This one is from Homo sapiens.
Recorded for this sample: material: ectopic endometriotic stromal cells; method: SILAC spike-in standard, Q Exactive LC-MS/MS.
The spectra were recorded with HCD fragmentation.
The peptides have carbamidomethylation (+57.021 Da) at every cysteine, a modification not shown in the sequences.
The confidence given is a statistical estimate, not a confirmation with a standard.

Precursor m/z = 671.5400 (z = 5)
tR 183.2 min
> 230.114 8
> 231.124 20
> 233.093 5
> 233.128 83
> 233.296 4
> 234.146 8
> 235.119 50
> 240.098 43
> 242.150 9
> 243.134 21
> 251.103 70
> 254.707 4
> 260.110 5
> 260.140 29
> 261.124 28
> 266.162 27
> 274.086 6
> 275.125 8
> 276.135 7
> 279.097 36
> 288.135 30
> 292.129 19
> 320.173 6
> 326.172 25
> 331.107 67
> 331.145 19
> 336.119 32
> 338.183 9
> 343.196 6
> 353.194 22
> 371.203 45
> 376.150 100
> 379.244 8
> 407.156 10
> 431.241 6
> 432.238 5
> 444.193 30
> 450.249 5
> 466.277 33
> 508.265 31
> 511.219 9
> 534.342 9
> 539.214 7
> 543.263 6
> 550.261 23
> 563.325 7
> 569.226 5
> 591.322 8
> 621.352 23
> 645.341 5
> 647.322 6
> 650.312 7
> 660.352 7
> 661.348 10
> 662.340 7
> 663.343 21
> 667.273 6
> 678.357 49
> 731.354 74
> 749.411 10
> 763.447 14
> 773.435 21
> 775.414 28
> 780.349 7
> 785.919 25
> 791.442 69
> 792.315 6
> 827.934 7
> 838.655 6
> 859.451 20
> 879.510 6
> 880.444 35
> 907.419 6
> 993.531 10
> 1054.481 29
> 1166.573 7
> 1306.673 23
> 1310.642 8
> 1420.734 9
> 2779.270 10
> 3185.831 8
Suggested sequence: KHSLPDLPYDYGALEPHIN[+0.9840]AQIMQLHHSK
Probability: 55%
Not ruled out: KHSLPDLPYDYGALEPHINAQ[+0.9840]IMQLHHSK (confidence 45%)
These differ only in where the modification sits.
Source protein: Superoxide dismutase [Mn], mitochondrial (SOD2, P04179) | Residues: 25-53 | Organism: Homo sapiens | Observed mass: 3352.664 Da
Peaks accounted for (top candidate):
  234.146 y2
  242.150 int GAL
  266.162 b2
  292.129 int YGA
  320.173 int HSL-H2O
  326.172 int LPD
  336.119 int DYG
  338.183 int HSL
  353.194 b3
  371.203 y3
  376.150 int PYD
  407.156 int DYGA
  466.277 b4
  508.265 y4
  539.214 int PYDY
  563.325 b5
  621.352 y5
  660.352 b6-H2O
  667.273 int PYDYGA
  678.357 b6
  749.411 y6
  763.447 a7
  773.435 b7-H2O
  791.442 b7
  827.934 y14++
  880.444 y7
  993.531 y8
  1166.573 b10
  1420.734 y12